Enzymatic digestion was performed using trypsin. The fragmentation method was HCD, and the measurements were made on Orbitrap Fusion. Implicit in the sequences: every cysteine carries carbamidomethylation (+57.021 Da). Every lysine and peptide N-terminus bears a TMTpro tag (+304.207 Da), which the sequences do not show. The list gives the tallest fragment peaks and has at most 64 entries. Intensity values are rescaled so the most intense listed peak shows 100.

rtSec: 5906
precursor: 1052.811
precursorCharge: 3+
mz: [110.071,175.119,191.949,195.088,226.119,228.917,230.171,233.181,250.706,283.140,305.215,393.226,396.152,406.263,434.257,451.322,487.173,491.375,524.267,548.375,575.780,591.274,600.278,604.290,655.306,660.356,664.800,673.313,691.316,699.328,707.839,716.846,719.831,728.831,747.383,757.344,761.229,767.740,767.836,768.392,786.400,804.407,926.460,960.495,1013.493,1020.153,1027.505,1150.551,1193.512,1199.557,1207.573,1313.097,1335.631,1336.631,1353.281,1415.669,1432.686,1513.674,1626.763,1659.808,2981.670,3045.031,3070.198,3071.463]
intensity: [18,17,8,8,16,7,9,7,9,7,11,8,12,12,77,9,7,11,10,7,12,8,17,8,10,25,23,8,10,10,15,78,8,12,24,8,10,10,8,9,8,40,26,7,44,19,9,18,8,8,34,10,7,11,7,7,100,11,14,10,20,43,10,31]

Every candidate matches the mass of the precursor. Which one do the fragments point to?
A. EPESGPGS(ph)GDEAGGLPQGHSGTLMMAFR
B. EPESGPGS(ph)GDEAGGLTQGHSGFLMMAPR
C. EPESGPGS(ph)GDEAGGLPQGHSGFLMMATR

A, peptide EPESGPGS(ph)GDEAGGLPQGHSGTLMMAFR. Number of matched b and y ions: 19 for A, 8 for B and 15 for C.

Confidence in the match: 99%
Fragment assignments: 175.119 y1; 393.226 y3; 524.267 y4; 655.306 y5; 768.392 y6; 926.460 y8; 1013.493 y9; 1150.551 y10; 575.780 y10++; 1207.573 y11; 604.290 y11++; 1335.631 y12; 1432.686 y13; 716.846 y13++; 1659.808 y16; 434.257 b1; 660.356 b3; 747.383 b4; 804.407 b5; 1415.669 y13-NH3; 707.839 y13-H2O++; 1313.097 y27-H3PO4++; 786.400 b5-H2O; 1027.505 b8-H3PO4; 1199.557 b10-H3PO4; 1513.674 b14-H3PO4; 1626.763 b15-H3PO4; 406.263 a1; 1020.153 prec-H3PO4+++; 195.088 int(GH); 226.119 int(PQ); 283.140 int(PQG); 110.071 imm(H); 305.215 intact tag; 1336.631 y12 isotope